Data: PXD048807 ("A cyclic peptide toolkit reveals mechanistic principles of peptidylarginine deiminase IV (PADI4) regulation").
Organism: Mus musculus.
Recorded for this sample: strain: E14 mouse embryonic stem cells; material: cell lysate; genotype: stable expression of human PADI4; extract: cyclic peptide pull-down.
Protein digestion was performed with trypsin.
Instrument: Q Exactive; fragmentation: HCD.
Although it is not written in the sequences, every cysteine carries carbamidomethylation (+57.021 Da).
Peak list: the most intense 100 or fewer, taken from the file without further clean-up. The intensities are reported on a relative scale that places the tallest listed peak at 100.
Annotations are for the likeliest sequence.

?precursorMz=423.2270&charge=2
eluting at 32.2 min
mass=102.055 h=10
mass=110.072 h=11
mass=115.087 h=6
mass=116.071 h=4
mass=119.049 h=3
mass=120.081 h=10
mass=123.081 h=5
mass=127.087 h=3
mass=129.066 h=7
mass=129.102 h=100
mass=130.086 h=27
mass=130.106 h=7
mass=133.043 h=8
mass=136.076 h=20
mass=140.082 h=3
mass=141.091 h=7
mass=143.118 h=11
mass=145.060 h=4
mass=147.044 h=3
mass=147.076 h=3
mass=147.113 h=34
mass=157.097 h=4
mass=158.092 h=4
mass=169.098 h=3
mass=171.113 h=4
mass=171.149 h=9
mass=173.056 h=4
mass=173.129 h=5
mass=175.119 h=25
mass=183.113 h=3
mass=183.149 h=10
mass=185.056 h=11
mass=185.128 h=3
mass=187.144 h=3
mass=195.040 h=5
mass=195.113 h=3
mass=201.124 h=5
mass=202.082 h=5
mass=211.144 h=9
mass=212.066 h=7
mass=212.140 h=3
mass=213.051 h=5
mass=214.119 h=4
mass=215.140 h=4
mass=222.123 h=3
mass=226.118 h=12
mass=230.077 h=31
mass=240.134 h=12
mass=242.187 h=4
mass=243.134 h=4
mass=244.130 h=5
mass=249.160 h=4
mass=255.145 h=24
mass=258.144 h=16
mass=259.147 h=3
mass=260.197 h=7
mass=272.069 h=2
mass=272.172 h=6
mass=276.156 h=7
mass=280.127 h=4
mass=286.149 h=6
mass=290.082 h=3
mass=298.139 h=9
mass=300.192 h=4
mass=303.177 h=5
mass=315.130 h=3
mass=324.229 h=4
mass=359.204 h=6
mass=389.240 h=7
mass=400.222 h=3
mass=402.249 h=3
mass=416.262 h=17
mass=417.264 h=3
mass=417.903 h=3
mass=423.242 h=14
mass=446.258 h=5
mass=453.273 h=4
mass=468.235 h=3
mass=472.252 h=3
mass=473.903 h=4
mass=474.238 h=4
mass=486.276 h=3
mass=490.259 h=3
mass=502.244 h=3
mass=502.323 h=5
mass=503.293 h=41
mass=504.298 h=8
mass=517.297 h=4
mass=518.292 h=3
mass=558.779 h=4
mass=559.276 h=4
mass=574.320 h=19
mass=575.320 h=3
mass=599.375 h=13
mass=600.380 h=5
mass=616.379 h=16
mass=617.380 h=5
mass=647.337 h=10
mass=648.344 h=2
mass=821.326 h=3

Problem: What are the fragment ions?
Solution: [(175.119, "y1 +R"), (303.177, "y2 +Q"), (416.262, "y3 +L"), (503.293, "y4 +S"), (616.379, "y5 +I"), (230.077, "b2 +DN"), (158.092, "y1-NH3"), (286.149, "y2-NH3"), (212.066, "b2-H2O"), (213.051, "b2-NH3"), (202.082, "a2"), (417.264, "y3 isotope"), (504.298, "y4 isotope"), (617.380, "y5 isotope")]

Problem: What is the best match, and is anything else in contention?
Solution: DNISLQR
How sure: high, 95%
Other possibilities: none

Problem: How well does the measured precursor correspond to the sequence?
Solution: Computed m/z 423.2274, giving -1.0 ppm error.